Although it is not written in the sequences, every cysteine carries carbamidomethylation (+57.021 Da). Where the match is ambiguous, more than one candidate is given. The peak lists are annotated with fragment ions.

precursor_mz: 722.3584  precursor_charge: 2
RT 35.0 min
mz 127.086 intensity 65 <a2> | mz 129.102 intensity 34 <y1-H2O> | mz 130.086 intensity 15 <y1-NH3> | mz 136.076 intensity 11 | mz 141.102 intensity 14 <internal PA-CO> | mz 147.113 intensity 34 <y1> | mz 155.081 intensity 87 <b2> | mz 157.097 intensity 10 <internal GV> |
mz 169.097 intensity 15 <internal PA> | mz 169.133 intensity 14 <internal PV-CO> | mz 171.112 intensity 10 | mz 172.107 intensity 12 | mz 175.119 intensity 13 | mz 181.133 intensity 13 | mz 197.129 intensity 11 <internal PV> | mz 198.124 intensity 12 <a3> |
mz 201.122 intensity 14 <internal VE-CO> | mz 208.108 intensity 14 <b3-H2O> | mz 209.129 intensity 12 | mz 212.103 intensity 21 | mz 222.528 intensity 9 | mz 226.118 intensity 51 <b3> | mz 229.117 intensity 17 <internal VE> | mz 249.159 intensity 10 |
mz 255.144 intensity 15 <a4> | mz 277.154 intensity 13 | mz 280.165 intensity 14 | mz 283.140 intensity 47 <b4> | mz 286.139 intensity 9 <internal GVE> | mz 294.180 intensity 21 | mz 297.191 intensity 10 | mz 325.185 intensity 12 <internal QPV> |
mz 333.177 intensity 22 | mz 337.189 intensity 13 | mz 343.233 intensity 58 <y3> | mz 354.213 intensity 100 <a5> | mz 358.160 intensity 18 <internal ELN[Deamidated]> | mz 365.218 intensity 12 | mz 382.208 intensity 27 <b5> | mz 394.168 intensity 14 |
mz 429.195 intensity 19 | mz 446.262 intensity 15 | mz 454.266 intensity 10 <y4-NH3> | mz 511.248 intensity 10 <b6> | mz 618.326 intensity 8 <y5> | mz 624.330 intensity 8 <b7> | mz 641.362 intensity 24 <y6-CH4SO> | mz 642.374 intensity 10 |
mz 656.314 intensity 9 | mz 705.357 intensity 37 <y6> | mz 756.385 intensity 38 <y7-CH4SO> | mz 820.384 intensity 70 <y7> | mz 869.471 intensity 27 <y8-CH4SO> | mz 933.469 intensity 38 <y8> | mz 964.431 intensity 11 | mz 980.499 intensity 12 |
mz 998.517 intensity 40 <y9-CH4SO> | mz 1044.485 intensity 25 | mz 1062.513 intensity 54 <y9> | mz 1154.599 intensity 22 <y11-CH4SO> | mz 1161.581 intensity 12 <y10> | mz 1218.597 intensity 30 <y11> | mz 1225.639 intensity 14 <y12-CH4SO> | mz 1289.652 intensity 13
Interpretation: GPAGVELN[Deamidated]SM[Oxidation]QPVK
Match confidence: 99%
Chemical formula: C61H102N16O22S; Error: -3.7 ppm; Explained intensity: 77%; Neutral mass: 1442.702 Da

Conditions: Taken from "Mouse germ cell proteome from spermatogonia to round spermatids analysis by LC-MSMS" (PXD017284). The sample under study is from Mus musculus. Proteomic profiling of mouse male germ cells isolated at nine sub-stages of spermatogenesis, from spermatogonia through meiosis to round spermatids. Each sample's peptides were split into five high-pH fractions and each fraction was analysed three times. Conditions of this sample: material: male germ cells; time: round spermatids; fraction: fraction 1. Enzymatic digestion was performed using trypsin. Mass spectrometer Q Exactive HF, fragmentation HCD.